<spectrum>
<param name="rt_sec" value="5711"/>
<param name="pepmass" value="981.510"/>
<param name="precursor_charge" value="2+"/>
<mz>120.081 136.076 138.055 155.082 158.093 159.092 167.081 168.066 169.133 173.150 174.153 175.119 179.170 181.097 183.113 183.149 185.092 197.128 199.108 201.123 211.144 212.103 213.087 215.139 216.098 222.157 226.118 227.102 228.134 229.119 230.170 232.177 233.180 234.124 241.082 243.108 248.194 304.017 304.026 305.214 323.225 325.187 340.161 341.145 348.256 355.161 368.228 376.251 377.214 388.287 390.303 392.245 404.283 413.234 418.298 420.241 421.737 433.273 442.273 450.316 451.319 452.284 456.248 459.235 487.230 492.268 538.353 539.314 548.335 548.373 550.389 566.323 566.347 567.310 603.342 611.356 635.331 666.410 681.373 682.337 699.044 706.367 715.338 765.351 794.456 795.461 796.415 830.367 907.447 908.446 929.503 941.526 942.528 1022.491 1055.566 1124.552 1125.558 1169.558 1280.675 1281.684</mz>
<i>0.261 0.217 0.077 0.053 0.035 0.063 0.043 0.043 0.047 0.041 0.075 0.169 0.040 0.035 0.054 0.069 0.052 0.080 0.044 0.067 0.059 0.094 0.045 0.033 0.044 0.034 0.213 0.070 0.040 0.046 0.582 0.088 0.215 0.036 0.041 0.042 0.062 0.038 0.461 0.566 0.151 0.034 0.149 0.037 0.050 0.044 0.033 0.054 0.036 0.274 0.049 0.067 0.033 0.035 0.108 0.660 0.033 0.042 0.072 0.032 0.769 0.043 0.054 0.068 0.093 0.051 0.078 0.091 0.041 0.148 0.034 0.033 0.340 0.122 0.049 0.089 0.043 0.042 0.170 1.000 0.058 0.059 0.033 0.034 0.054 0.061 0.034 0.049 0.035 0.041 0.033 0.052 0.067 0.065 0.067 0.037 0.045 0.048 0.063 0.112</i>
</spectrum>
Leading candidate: (tmtpro)-DFDPQNFLDDK(tmtpro) - 99%
Molecular formula: C76[13C]14H134N16[15N]4O28
Theoretical neutral mass: 1961.0028 Da
Bond coverage: 9 of 10
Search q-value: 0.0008
Ions assigned: immonium F at 120.081, cleaved tag at 305.214, PQN internal at 340.161, DPQ internal at 341.145, a1 at 392.245, b1 at 420.241, y1 at 451.319, PQNF internal at 487.230, a2 at 539.314, y2-H2O at 548.335, y2 at 566.347, b2 at 567.310, y3 at 681.373, b3 at 682.337, PQNFLD internal at 715.338, y4 at 794.456, b5 at 907.447, y5 at 941.526, y6 at 1055.566, y8 at 1280.675

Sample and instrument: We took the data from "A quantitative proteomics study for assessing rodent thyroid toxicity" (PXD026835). Source species: Rattus norvegicus. Conditions of this sample: strain: Wistar (RjHan:WI), male; material: liver; fraction: 2. The peptides come from proteins digested with trypsin. Spectra were acquired by HCD fragmentation; the instrument was Q Exactive HF.